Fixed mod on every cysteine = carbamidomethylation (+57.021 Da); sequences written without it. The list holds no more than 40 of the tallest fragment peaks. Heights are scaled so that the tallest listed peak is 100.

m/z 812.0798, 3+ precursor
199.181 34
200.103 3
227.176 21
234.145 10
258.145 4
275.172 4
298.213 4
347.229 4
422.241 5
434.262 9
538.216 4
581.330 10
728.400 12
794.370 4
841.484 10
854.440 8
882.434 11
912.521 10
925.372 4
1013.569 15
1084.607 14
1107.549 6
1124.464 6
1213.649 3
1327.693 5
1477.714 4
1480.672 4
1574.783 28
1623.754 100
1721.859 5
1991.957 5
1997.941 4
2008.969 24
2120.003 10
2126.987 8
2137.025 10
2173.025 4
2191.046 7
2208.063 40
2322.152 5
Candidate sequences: unknown

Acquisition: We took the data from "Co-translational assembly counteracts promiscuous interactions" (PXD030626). The biological source of the sample is Saccharomyces cerevisiae. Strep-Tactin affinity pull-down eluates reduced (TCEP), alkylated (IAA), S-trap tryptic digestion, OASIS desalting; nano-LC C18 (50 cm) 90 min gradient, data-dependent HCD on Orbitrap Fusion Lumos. The sample: material: affinity pull-down eluate. Proteolysis was carried out with trypsin. Instrument | Orbitrap Fusion Lumos. Processing: isotope clusters collapsed and converted to charge 1; other peaks left as measured.